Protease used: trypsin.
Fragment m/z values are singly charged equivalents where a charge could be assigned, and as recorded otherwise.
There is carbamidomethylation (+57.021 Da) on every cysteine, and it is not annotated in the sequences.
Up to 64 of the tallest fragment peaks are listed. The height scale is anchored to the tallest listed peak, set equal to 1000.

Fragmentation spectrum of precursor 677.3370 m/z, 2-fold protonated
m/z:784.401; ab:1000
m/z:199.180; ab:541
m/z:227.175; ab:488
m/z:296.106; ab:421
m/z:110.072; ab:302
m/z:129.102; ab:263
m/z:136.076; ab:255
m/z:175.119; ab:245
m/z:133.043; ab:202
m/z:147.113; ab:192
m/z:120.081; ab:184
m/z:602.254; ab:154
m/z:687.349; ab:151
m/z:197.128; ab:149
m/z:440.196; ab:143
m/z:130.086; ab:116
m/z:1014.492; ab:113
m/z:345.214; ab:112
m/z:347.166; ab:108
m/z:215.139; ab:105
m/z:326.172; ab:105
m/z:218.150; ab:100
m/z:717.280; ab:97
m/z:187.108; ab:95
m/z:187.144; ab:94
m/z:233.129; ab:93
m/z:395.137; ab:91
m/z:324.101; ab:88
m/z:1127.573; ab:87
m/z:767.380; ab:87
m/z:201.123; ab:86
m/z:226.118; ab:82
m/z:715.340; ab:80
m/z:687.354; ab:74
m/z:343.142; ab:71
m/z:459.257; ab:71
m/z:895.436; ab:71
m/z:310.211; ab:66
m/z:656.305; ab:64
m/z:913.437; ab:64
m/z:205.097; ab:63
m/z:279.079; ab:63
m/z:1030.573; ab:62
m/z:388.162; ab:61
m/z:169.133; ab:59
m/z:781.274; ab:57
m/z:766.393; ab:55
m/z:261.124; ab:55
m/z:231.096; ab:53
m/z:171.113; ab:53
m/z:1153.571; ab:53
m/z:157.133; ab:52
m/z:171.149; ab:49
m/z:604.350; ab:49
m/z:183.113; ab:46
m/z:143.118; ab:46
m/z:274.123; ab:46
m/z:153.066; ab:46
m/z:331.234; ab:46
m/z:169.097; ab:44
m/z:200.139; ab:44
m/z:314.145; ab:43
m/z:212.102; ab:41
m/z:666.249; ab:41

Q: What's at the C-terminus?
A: Residue: lysine (K).

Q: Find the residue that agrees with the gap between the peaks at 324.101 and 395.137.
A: The spacing of 71.036 matches alanine (A), whose residue mass is 71.037.

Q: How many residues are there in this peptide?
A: A total of 11 residues.

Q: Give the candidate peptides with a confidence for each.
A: CYAQNLCLLAK
How sure: 99%

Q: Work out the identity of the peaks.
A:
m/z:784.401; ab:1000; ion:?
m/z:199.180; ab:541; ion:?
m/z:227.175; ab:488; ion:?
m/z:296.106; ab:421; ion:a2+
m/z:110.072; ab:302; ion:?
m/z:129.102; ab:263; ion:y1-H2O+
m/z:136.076; ab:255; ion:Y immonium
m/z:175.119; ab:245; ion:?
m/z:133.043; ab:202; ion:a1+
m/z:147.113; ab:192; ion:y1+
m/z:120.081; ab:184; ion:?
m/z:602.254; ab:154; ion:?
m/z:687.349; ab:151; ion:?
m/z:197.128; ab:149; ion:?
m/z:440.196; ab:143; ion:?
m/z:130.086; ab:116; ion:y1-NH3+
m/z:1014.492; ab:113; ion:?
m/z:345.214; ab:112; ion:?
m/z:347.166; ab:108; ion:?
m/z:215.139; ab:105; ion:?
m/z:326.172; ab:105; ion:?
m/z:218.150; ab:100; ion:y2+
m/z:717.280; ab:97; ion:?
m/z:187.108; ab:95; ion:?
m/z:187.144; ab:94; ion:?
m/z:233.129; ab:93; ion:?
m/z:395.137; ab:91; ion:b3+
m/z:324.101; ab:88; ion:b2+
m/z:1127.573; ab:87; ion:?
m/z:767.380; ab:87; ion:?
m/z:201.123; ab:86; ion:y2-NH3+
m/z:226.118; ab:82; ion:?
m/z:715.340; ab:80; ion:?
m/z:687.354; ab:74; ion:?
m/z:343.142; ab:71; ion:?
m/z:459.257; ab:71; ion:?
m/z:895.436; ab:71; ion:?
m/z:310.211; ab:66; ion:?
m/z:656.305; ab:64; ion:?
m/z:913.437; ab:64; ion:?
m/z:205.097; ab:63; ion:?
m/z:279.079; ab:63; ion:?
m/z:1030.573; ab:62; ion:y9+
m/z:388.162; ab:61; ion:int. NLC
m/z:169.133; ab:59; ion:?
m/z:781.274; ab:57; ion:?
m/z:766.393; ab:55; ion:?
m/z:261.124; ab:55; ion:?
m/z:231.096; ab:53; ion:?
m/z:171.113; ab:53; ion:?
m/z:1153.571; ab:53; ion:?
m/z:157.133; ab:52; ion:?
m/z:171.149; ab:49; ion:?
m/z:604.350; ab:49; ion:y5+
m/z:183.113; ab:46; ion:?
m/z:143.118; ab:46; ion:?
m/z:274.123; ab:46; ion:?
m/z:153.066; ab:46; ion:?
m/z:331.234; ab:46; ion:y3+
m/z:169.097; ab:44; ion:?
m/z:200.139; ab:44; ion:y2-H2O+
m/z:314.145; ab:43; ion:int. AQN
m/z:212.102; ab:41; ion:?
m/z:666.249; ab:41; ion:?

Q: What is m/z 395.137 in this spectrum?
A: The peak at m/z 395.137 is b3+: the first 3 residues (CYA), charge 1+.

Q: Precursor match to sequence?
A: Calc. m/z 677.3363, error +1.0 ppm.

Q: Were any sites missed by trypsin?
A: None present.